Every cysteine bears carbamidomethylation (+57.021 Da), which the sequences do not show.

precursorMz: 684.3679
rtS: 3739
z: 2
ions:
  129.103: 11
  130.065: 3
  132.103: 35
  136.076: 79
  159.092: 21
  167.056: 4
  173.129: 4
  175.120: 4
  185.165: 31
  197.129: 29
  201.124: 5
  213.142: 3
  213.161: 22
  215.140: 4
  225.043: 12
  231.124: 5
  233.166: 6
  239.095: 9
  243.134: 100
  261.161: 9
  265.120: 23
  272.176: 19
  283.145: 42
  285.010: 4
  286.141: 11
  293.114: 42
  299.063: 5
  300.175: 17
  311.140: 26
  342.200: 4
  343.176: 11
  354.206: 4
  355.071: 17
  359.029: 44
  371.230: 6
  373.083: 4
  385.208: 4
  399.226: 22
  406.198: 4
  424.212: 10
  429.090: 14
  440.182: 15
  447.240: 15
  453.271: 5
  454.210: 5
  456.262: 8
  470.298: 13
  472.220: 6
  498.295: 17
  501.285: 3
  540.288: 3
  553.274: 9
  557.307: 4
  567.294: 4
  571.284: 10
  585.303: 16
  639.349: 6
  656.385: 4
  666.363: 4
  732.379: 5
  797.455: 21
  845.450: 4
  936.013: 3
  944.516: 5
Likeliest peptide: VLEGVWIFYEL (0.99)
Mods: none
Chemical formula: C69H98N12O17
Explained intensity: 69%
Cleavages seen: 7 of 10
Source protein: Gamma-crystallin S (CRYGS, P22914)
Residues: 132-142
Organism: Homo sapiens
Neutral mass: 1366.721 Da
Peptide ends: one end was not made by the enzyme
Peak labels:
m/z 132.103: y1+
m/z 136.076: imm(Y)
m/z 159.092: imm(W)
m/z 185.165: a2+
m/z 213.161: b2+
m/z 233.166: IF-CO internal
m/z 243.134: y2-H2O+
m/z 261.161: IF internal
m/z 265.120: YE-CO internal
m/z 283.145: FY-CO internal
m/z 286.141: EGV internal
m/z 293.114: YE internal
m/z 311.140: FY internal
m/z 342.200: b3+
m/z 343.176: GVW internal
m/z 371.230: a4+
m/z 399.226: b4+
m/z 406.198: y3-H2O+
m/z 424.212: y3+
m/z 440.182: FYE internal
m/z 447.240: WIF internal
m/z 456.262: GVWI internal
m/z 470.298: a5+
m/z 472.220: EGVW internal
m/z 498.295: b5+
m/z 553.274: y4-H2O+
m/z 571.284: y4+
m/z 666.363: b6-H2O+
m/z 797.455: b7+
m/z 944.516: b8+

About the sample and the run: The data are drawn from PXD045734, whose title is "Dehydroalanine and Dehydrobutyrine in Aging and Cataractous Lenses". organism=Homo sapiens. Sample details: material: lens fiber cells; extract: urea-insoluble fraction; lens region: inner nucleus. Digested with trypsin. Fragmentation was carried out by HCD, with Q Exactive as the instrument.